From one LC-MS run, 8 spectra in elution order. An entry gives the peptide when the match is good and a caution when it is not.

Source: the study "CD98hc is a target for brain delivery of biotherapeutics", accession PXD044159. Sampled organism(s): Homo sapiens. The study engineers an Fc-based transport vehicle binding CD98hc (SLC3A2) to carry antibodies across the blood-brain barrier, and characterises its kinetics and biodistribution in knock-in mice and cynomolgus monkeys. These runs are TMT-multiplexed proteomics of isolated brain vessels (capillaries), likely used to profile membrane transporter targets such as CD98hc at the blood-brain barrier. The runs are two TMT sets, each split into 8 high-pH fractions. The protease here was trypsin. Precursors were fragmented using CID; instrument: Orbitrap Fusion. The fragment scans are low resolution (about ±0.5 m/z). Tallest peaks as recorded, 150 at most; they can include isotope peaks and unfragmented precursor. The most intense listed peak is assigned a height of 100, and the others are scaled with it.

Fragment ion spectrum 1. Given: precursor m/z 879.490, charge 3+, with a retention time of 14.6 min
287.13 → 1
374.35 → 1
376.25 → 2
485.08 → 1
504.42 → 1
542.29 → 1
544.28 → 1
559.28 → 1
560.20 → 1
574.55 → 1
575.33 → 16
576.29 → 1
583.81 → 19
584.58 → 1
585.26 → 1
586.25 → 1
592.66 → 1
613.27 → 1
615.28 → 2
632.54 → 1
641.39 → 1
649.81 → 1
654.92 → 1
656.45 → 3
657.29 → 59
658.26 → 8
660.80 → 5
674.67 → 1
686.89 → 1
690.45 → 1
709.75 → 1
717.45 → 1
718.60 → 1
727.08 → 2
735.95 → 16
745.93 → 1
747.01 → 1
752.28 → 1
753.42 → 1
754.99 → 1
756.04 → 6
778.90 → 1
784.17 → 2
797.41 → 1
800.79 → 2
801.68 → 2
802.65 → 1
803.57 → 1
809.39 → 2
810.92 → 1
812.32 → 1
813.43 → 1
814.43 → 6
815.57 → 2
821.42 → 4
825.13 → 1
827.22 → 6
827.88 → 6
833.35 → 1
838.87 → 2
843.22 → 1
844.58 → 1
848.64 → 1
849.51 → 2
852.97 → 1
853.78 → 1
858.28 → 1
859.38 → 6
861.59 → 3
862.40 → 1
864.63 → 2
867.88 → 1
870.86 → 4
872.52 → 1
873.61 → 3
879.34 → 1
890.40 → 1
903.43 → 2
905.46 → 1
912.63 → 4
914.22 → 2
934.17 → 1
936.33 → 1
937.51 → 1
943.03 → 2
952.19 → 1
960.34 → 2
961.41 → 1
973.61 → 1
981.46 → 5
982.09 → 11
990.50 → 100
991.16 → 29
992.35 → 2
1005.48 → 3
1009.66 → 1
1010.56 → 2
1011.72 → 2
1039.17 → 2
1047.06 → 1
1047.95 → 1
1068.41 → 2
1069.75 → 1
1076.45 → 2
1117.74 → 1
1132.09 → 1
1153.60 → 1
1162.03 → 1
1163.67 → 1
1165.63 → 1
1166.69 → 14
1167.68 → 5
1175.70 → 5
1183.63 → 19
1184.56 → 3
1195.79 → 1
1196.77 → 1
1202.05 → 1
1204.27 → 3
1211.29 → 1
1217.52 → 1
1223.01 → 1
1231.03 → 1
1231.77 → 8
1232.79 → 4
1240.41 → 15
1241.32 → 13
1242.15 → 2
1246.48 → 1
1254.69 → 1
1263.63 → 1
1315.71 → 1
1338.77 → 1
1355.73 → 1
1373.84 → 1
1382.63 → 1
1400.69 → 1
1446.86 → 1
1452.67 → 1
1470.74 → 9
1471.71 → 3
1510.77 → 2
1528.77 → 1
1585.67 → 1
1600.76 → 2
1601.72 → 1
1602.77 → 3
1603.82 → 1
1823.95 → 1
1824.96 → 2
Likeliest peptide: [TMT6plex]-GPTGDP[Oxidation]GK[TMT6plex]NGDK[TMT6plex]GHAGLAGAR
Certainty: leaning
Alternatives: none in contention
Ions assigned: 575.33 is y10-NH3 2+ or y10-H2O 2+; 583.81 is y10 2+; 657.29 is b5; 658.26 is b5 isotope; 735.95 is b11 2+; 873.61 is precursor-H2O 3+; 981.46 is y16-H2O 2+; 990.50 is y16 2+; 1039.17 is y17-H2O 2+; 1166.69 is y10 or b8-H2O; 1175.70 is y20 2+; 1231.77 is b20 2+; 1470.74 is b11; 1471.71 is b11 isotope

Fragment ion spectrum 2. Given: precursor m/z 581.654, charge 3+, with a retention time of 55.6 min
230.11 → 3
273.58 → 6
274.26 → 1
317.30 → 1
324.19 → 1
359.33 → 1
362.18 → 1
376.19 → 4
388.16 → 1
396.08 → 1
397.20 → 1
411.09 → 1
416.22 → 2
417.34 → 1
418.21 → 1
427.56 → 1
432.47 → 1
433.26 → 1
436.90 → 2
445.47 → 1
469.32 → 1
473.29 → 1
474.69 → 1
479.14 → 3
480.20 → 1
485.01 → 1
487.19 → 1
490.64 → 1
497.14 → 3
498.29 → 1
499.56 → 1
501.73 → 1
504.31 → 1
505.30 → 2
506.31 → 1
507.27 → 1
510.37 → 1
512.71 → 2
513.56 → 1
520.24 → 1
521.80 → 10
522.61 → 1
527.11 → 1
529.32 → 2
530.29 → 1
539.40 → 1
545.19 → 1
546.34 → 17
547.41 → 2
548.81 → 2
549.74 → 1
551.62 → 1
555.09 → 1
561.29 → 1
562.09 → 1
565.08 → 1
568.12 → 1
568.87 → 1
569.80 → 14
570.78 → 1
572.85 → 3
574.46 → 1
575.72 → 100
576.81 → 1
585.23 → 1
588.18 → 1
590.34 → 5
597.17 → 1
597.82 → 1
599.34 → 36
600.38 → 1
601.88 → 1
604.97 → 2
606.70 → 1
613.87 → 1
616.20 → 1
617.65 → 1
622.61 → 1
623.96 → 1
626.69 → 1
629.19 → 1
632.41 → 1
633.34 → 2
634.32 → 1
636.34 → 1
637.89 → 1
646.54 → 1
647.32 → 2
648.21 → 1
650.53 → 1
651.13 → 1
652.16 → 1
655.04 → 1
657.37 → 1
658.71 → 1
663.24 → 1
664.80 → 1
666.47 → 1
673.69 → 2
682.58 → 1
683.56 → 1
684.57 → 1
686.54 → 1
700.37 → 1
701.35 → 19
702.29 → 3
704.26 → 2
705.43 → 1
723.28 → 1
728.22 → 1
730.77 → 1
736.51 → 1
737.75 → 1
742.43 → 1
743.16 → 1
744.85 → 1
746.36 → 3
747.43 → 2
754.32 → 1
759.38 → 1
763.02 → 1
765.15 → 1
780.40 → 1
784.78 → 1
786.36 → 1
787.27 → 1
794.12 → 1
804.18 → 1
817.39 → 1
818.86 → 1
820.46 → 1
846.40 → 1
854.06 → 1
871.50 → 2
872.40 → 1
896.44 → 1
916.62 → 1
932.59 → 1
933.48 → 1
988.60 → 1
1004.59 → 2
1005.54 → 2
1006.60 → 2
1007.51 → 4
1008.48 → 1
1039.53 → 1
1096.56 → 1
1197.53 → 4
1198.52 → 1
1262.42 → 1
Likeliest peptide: [TMT6plex]-GMP[Oxidation]GLP[Oxidation]GPAGTP[Oxidation]GK[TMT6plex]
Certainty: leaning
Alternatives: [TMT6plex]-GM[Oxidation]PGLP[Oxidation]GPAGTP[Oxidation]GK[TMT6plex] (doubtful)
Ions assigned under the best match: 273.58 is y3 2+; 376.19 is y1; 521.80 is y9 2+; 529.32 is y3-NH3; 546.34 is y3; 547.41 is y3 isotope; 548.81 is b10 2+; 569.80 is y10-NH3 2+ or y10-H2O 2+; 575.72 is precursor-H2O 3+; 590.34 is b11-H2O 2+; 599.34 is b11 2+; 701.35 is b5; 702.29 is b5 isotope; 704.26 is y5; 705.43 is y5 isotope; 1197.53 is b11; 1198.52 is b11 isotope

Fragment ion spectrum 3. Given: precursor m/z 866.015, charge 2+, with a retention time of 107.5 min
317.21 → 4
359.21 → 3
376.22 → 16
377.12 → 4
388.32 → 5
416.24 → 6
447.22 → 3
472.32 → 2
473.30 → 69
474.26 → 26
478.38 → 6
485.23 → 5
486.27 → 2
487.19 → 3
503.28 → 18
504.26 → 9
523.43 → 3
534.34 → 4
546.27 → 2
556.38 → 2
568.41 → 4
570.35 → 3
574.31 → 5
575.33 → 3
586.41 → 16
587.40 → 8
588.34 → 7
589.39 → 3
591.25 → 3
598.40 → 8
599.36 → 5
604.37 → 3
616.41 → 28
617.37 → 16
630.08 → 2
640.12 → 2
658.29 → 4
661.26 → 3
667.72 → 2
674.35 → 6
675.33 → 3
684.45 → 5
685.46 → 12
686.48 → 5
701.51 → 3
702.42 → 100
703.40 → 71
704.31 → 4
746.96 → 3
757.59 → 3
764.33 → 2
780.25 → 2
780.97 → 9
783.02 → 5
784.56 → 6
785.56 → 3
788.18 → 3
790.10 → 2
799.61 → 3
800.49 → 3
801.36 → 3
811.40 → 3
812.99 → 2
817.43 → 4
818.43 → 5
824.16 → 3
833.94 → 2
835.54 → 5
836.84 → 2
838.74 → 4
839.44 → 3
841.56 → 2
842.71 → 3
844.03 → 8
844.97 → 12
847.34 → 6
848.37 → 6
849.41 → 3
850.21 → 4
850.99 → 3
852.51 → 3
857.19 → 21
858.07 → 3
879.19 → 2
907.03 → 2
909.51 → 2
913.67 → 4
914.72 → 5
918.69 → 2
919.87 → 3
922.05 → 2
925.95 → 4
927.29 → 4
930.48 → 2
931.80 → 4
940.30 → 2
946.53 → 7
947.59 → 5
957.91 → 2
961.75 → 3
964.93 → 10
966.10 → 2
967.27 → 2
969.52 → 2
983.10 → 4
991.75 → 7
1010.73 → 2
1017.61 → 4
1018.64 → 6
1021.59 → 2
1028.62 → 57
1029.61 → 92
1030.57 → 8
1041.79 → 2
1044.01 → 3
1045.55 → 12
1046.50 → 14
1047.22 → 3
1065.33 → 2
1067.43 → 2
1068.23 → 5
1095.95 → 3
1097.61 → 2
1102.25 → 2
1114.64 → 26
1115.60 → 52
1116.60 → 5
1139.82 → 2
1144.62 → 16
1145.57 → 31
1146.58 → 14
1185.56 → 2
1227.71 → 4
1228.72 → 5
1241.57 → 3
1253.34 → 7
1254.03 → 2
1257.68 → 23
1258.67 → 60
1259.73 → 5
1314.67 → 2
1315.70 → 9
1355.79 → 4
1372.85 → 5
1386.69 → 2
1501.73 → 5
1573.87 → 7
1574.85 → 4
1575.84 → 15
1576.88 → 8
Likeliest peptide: [TMT6plex]-EN[Deamidated]TQPFVVLPK[TMT6plex]
Certainty: fairly confident
Alternatives: none in contention
Ions assigned: 376.22 is y1; 377.12 is y1 isotope; 473.30 is y2; 474.26 is b2; 568.41 is y3-H2O; 586.41 is y3; 587.40 is y3 isotope; 685.46 is y4; 686.48 is y4 isotope; 784.56 is y5; 785.56 is y5 isotope; 857.19 is precursor-H2O 2+; 930.48 is b6-NH3; 1028.62 is y7; 1046.50 is b7; 1145.57 is b8; 1146.58 is b8 isotope; 1257.68 is y9; 1258.67 is b9; 1259.73 is b9 isotope; 1372.85 is y10

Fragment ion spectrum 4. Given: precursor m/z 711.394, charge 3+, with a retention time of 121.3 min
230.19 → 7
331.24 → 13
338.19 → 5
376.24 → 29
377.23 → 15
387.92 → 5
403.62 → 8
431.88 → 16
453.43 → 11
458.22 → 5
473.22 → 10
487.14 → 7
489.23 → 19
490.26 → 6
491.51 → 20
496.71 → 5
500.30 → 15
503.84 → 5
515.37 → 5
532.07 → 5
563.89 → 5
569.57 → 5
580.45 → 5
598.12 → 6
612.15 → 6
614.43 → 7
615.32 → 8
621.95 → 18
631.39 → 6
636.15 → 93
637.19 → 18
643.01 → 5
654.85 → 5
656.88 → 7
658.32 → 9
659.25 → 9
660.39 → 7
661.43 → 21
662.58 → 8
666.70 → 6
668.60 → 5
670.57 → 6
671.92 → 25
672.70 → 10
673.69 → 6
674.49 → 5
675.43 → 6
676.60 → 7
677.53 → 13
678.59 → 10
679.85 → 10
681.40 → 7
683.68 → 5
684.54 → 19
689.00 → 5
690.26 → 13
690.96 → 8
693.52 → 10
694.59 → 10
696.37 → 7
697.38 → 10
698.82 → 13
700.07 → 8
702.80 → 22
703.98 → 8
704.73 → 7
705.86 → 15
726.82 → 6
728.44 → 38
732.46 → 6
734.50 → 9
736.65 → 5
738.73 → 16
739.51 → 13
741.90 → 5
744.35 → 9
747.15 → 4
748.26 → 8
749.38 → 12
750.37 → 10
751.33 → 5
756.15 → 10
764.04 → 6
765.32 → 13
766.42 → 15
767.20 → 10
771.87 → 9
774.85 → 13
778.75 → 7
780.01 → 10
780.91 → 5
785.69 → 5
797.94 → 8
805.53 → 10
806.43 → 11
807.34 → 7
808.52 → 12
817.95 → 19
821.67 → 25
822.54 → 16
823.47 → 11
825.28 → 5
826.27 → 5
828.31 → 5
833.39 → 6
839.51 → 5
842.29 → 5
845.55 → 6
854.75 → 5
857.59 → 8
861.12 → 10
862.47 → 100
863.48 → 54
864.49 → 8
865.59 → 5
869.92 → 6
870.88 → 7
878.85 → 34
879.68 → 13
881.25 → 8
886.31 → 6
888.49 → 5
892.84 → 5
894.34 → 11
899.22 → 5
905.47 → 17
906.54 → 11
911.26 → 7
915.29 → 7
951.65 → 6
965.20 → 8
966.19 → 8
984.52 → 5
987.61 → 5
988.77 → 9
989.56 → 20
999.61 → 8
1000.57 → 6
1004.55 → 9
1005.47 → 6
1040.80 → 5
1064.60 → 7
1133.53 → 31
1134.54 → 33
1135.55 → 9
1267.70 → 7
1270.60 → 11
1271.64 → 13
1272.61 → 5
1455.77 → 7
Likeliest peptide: [TMT6plex]-FPNSMVVEHPEFLK[TMT6plex]
Certainty: confident
Alternatives: none in contention
Ions assigned: 376.24 is y1; 431.88 is y5 2+; 489.23 is y2; 490.26 is y2 isotope; 500.30 is y6 2+; 614.43 is y8 2+; 636.15 is b9 2+; 658.32 is b4-NH3; 684.54 is b10 2+; 765.32 is y4; 806.43 is b5; 807.34 is b5 isotope; 862.47 is y5; 863.48 is y5 isotope; 878.85 is b13 2+ or y13 2+; 905.47 is b6; 906.54 is b6 isotope; 999.61 is y6; 1004.55 is b7; 1005.47 is b7 isotope; 1133.53 is b8; 1270.60 is b9

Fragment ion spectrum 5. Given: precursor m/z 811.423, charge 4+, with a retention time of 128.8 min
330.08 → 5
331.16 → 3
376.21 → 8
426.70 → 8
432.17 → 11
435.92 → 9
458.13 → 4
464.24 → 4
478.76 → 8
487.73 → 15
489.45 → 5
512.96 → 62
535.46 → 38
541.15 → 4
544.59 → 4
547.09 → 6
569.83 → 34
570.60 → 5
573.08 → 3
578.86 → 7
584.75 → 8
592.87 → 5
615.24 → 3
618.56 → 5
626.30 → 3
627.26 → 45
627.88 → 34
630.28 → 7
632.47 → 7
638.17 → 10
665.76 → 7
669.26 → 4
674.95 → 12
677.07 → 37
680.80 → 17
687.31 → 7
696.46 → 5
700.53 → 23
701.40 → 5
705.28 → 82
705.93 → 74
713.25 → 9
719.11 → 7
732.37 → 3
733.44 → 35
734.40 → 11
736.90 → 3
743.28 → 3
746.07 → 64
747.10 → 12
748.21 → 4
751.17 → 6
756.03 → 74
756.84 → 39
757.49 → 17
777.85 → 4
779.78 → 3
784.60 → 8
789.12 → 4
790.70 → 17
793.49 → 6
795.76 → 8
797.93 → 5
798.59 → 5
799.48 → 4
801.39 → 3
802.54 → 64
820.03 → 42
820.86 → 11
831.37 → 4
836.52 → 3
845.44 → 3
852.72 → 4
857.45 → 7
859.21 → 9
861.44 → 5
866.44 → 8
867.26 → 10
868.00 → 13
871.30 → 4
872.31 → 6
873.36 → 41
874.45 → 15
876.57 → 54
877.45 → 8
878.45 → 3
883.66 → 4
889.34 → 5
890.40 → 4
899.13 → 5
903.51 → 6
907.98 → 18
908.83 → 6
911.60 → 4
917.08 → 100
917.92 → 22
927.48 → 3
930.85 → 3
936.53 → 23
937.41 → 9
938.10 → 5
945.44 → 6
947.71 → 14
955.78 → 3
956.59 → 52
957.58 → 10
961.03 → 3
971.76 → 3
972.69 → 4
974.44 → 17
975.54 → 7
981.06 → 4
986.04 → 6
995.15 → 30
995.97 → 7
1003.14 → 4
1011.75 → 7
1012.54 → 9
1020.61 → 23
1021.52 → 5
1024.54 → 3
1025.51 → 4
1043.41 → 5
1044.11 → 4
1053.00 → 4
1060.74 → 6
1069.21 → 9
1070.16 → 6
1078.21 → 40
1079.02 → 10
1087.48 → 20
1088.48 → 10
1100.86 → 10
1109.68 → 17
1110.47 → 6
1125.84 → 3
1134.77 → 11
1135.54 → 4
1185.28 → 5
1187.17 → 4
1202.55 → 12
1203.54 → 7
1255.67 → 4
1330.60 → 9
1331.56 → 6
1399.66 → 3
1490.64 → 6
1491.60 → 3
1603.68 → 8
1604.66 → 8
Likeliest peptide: [TMT6plex]-TTPTGWTLDQC[Carbamidomethyl]IQTGVDNPGHPFIK[TMT6plex] isolated at M+1
Certainty: fairly confident
Alternatives: none in contention
Ions assigned: 376.21 is y1; 432.17 is b2; 435.92 is y5 2+; 487.73 is b7 2+; 512.96 is y7 2+; 569.83 is y8 2+; 627.26 is y9 2+; 630.28 is b4; 638.17 is y15 3+; 677.07 is y10 2+; 680.80 is y16 3+; 687.31 is b5; 705.28 is y11 2+; 733.44 is y4; 734.40 is y4 isotope; 756.03 is y12 2+; 790.70 is y19 3+; 802.54 is b12 2+; 820.03 is y13 2+; 866.44 is b13 2+; 873.36 is b6; 874.45 is b6 isotope; 876.57 is y14 2+; 907.98 is b14-H2O 2+; 917.08 is b14 2+; 927.48 is y6; 936.53 is b15-H2O 2+; 956.59 is y15 2+; 974.44 is b7; 975.54 is b7 isotope; 995.15 is b16 2+; 1020.61 is y16 2+; 1024.54 is y7; 1078.21 is y17 2+; 1087.48 is b8; 1088.48 is b8 isotope; 1109.68 is b18 2+; 1134.77 is y18 2+; 1202.55 is b9; 1203.54 is b9 isotope; 1330.60 is b10; 1331.56 is b10 isotope; 1490.64 is b11; 1491.60 is b11 isotope; 1603.68 is b12; 1604.66 is b12 isotope

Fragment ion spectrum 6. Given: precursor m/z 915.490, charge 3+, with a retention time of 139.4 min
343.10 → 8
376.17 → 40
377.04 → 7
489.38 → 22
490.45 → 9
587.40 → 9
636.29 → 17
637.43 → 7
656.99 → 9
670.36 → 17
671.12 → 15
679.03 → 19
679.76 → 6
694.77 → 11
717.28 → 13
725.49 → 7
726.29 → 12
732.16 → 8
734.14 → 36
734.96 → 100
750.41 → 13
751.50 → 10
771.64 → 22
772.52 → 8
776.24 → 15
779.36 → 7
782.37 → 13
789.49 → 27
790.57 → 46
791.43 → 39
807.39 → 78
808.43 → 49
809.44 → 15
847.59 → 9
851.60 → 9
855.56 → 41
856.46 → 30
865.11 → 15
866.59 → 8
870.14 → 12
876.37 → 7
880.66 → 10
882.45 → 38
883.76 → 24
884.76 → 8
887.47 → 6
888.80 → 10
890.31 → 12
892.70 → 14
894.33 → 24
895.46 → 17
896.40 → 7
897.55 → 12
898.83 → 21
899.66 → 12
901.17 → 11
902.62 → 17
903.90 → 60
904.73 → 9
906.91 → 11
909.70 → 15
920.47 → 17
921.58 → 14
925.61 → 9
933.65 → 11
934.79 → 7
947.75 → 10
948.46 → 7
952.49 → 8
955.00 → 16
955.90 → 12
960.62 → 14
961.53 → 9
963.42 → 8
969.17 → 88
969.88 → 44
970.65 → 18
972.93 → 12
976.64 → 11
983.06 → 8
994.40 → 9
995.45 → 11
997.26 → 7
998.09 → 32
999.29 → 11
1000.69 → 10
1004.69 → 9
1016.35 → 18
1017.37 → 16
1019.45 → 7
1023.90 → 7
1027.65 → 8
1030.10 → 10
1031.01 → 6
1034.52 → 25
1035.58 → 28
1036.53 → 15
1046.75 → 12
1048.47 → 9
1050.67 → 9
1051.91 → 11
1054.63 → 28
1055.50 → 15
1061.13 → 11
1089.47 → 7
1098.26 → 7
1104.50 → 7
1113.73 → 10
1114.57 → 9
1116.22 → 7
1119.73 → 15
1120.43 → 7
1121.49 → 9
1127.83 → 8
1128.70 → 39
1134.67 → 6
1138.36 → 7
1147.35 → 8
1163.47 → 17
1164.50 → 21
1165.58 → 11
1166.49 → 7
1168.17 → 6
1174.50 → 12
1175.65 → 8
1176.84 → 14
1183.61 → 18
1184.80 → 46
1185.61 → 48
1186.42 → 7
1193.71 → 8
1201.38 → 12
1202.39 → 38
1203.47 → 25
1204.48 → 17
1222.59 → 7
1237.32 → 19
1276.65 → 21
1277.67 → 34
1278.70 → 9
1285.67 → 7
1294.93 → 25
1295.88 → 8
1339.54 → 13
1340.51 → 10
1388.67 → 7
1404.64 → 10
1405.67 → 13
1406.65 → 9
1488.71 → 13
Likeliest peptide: [TMT6plex]-INESTQNWHQ[Deamidated]LENIGNFIK[TMT6plex]
Certainty: tentative
Alternatives: [TMT6plex]-INESTQNWHQLENIGNFIK[TMT6plex] isolated at M+1 (doubtful); [TMT6plex]-INESTQNWHQLEN[Deamidated]IGNFIK[TMT6plex] (doubtful); [TMT6plex]-INESTQ[Deamidated]NWHQLENIGNFIK[TMT6plex] (doubtful)
Ions assigned under the best match: 343.10 is b1; 376.17 is y1; 377.04 is y1 isotope; 489.38 is y2; 490.45 is y2 isotope; 636.29 is y3; 637.43 is y3 isotope; 670.36 is b9 2+; 734.96 is b10 2+; 750.41 is y4; 807.39 is y5; 808.43 is y5 isotope; 865.11 is y12 2+; 903.90 is b13-H2O 2+; 909.70 is precursor-H2O 3+; 920.47 is y6; 969.17 is b14 2+; 998.09 is b15 2+; 1016.35 is b7; 1034.52 is y7; 1128.70 is b17 2+; 1163.47 is y8; 1184.80 is b18 2+; 1202.39 is b8; 1203.47 is b8 isotope; 1276.65 is y9; 1339.54 is b9; 1340.51 is b9 isotope; 1388.67 is y10-NH3; 1405.67 is y10; 1406.65 is y10 isotope

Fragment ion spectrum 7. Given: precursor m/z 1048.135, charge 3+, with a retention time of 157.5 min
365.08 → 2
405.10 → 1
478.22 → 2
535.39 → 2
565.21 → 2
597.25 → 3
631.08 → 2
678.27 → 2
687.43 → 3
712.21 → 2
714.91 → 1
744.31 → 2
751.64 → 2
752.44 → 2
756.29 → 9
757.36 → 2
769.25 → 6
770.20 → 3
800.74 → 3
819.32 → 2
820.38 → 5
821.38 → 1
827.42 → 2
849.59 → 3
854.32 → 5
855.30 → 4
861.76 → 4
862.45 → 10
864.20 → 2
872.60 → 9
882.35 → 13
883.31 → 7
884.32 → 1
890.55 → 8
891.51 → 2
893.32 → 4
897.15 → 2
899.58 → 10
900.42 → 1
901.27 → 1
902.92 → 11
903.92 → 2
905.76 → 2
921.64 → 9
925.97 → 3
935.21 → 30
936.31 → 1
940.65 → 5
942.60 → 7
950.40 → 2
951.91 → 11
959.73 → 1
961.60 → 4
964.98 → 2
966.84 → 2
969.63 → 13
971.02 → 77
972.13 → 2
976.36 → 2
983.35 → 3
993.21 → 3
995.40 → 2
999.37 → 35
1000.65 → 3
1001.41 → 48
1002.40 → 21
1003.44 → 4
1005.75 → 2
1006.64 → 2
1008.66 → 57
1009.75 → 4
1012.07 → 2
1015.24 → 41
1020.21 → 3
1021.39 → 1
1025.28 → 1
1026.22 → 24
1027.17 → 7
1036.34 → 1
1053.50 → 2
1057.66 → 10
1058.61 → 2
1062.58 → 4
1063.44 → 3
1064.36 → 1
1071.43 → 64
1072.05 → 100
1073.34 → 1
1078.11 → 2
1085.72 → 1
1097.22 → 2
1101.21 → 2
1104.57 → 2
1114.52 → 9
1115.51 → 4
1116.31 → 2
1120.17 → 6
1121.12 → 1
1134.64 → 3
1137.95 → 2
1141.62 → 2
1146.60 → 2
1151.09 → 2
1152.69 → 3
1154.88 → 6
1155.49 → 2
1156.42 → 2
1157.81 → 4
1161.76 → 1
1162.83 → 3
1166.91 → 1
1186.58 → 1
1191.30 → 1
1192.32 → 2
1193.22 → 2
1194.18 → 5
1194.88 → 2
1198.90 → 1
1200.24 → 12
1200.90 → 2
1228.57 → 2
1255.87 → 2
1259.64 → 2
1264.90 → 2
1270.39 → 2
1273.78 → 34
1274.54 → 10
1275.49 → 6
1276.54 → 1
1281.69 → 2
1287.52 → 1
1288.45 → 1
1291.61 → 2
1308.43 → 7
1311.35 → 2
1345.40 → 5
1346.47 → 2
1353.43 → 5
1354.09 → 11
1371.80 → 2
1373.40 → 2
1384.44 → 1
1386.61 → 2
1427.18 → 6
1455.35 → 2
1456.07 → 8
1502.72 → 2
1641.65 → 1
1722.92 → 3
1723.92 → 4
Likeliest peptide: [TMT6plex]-GPC[Carbamidomethyl]PDGHFYLEHSAAC[Carbamidomethyl]LPC[Carbamidomethyl]FC[Carbamidomethyl]FGIT
Certainty: confident
Alternatives: none in contention
Ions assigned: 597.25 is y5; 687.43 is b10 2+; 756.29 is b5; 757.36 is b5 isotope; 820.38 is b12 2+; 890.55 is b14-H2O 2+; 899.58 is b14 2+; 902.92 is b21 3+; 935.21 is b15 2+; 951.91 is b22 3+; 971.02 is b23 3+; 983.35 is y8-H2O; 1001.41 is y8; 1002.40 is y8 isotope; 1008.66 is b24 3+; 1015.24 is b16 2+; 1071.43 is b17 2+; 1114.52 is y9; 1115.51 is y9 isotope; 1120.17 is b18 2+; 1194.18 is y20 2+; 1200.24 is b19 2+; 1273.78 is b20 2+; 1427.18 is b22 2+; 1456.07 is b23 2+

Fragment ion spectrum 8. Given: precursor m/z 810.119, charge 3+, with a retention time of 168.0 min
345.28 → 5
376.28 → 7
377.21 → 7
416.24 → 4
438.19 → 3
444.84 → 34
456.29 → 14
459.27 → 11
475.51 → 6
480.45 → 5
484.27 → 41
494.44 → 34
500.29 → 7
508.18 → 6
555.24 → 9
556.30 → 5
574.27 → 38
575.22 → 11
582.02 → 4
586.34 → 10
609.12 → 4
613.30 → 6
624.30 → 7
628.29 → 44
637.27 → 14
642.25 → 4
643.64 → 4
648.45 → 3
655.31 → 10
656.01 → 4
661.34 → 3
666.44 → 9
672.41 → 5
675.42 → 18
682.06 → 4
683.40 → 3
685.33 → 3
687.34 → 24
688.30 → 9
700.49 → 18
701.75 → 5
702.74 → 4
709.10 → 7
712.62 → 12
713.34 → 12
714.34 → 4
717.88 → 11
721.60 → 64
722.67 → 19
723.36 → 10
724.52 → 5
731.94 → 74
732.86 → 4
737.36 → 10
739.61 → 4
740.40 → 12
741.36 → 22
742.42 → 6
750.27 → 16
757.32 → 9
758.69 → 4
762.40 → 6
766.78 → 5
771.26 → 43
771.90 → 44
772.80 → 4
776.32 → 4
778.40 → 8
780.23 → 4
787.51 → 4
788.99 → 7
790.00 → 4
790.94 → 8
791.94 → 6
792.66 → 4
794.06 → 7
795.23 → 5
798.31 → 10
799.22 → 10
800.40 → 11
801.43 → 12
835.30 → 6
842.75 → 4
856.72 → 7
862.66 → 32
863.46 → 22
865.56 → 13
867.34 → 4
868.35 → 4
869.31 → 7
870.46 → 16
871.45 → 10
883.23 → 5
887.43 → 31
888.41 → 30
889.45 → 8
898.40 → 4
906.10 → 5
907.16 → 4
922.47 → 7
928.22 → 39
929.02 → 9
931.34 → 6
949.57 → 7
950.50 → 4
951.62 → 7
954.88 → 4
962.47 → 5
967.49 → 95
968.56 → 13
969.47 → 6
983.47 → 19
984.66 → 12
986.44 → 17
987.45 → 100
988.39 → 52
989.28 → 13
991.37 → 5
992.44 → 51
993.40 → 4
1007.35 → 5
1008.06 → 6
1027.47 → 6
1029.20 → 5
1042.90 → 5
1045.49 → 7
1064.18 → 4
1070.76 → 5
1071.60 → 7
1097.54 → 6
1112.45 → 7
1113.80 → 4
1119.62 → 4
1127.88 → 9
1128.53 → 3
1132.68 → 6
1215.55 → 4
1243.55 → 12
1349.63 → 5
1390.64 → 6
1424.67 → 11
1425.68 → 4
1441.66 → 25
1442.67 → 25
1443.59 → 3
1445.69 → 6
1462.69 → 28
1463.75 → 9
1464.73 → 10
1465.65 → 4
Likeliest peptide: [TMT6plex]-AQALQFVPETQVSLLDNGLR
Certainty: confident
Alternatives: none in contention
Ions assigned: 459.27 is y4; 500.29 is b3; 574.27 is y5; 575.22 is y5 isotope; 613.30 is b4; 687.34 is y6; 688.30 is y6 isotope; 721.60 is y13 2+; 723.36 is b5-H2O; 724.52 is b5-H2O isotope; 741.36 is b5; 742.42 is b5 isotope; 771.90 is b12 2+; 800.40 is y7; 862.66 is b14-H2O 2+; 870.46 is b6-H2O or y8-NH3; 887.43 is y8; 928.22 is b15 2+; 986.44 is y9; 987.45 is b7; 988.39 is b7 isotope; 1127.88 is b19 2+; 1215.55 is y11; 1424.67 is b11-H2O or y13-NH3; 1441.66 is y13